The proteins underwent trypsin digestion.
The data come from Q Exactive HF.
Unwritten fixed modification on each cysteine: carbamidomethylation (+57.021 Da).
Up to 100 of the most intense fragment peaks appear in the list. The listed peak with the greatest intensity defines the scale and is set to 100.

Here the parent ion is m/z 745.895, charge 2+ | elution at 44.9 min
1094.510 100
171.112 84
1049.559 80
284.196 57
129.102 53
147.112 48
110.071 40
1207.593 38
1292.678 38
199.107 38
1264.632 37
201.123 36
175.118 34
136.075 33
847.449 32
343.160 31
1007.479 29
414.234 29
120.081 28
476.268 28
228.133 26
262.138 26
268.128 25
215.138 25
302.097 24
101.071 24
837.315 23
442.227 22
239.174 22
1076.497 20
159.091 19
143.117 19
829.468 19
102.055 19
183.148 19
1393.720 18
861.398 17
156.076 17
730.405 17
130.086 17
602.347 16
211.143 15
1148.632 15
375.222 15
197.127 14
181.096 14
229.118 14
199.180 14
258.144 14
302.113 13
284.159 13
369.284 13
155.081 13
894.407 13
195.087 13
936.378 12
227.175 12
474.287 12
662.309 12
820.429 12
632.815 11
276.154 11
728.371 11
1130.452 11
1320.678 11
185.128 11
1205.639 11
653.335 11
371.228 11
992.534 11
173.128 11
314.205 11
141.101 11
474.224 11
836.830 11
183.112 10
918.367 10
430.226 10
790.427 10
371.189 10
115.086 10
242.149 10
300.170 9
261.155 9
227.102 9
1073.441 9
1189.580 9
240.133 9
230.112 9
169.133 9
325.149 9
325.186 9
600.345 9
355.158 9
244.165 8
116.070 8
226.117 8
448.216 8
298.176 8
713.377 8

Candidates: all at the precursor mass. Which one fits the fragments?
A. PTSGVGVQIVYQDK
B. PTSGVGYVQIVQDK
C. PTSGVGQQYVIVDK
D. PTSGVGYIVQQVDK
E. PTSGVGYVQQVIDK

Answer E: PTSGVGYVQQVIDK.

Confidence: 0.99
Interpreted peaks: 147.11: y1, 262.14: y2, 375.22: y3, 474.29: y4, 602.35: y5, 730.41: y6, 829.47: y7, 992.53: y8, 1049.56: y9, 1148.63: y10, 1205.64: y11, 1292.68: y12, 1393.72: y13, 199.11: b2, 343.16: b4, 442.23: b5, 662.31: b7, 129.10: y1-H2O, 130.09: y1-NH3, 713.38: y6-NH3, 181.10: b2-H2O, 268.13: b3-H2O, 325.15: b4-H2O, 171.11: a2, 258.14: a3, 414.23: a5, 448.22: internal-GYVQ, 101.07: Imm-Q, 136.08: Imm-Y